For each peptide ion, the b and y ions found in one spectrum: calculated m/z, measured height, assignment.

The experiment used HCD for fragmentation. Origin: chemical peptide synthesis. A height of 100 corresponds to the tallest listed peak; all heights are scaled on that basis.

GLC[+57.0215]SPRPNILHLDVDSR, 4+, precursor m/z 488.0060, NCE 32
171.113 19 b(2)
175.119 5 y(1)
262.151 100 y(2)
331.143 5 b(3)
377.178 5 y(3)
421.212 24 y(7)^2+
476.246 15 y(4)
477.754 2 y(8)^2+
478.932 3 y(12)^3+
511.283 30 y(13)^3+
534.296 3 y(9)^2+
540.294 43 y(14)^3+
591.273 38 y(5)
593.637 98 y(15)^3+
639.844 4 y(11)^2+
679.872 6 b(12)^2+
704.357 49 y(6)
766.421 12 y(13)^2+
809.937 5 y(14)^2+
841.416 30 y(7)
954.500 4 y(8)

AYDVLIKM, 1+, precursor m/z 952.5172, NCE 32
235.108 10 b(2)
278.153 37 y(2)
350.135 100 b(3)
391.237 16 y(3)
449.203 81 b(4)
504.321 9 y(4)
562.287 60 b(5)
603.390 5 y(5)
675.371 8 b(6)
718.417 1 y(6)

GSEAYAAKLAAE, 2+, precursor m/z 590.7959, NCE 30
145.061 24 b(2)
148.060 51 y(1)
219.098 49 y(2)
274.103 42 b(3)
290.135 3 y(3)
345.140 45 b(4)
403.219 5 y(4)
446.232 5 b(9)^2+
508.204 9 b(5)
531.314 35 y(5)
579.241 10 b(6)
602.351 54 y(6)
650.278 11 b(7)
673.388 100 y(7)
778.373 5 b(8)
836.451 77 y(8)
891.457 18 b(9)
907.488 31 y(9)
962.494 32 b(10)
1033.531 12 b(11)

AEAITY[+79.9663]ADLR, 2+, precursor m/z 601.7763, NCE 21
175.119 6 y(1)
201.087 32 b(2)
272.124 48 b(3)
288.203 11 y(2)
385.208 24 b(4)
403.230 3 y(3)
409.676 4 y(6)^2+
466.218 18 y(7)^2+
474.267 8 y(4)
486.256 10 b(5)
501.736 36 y(8)^2+
566.258 5 y(9)^2+
717.297 23 y(5)
729.286 3 b(6)
818.344 100 y(6)
915.350 6 b(8)
931.428 32 y(7)
1002.466 36 y(8)
1028.434 1 b(9)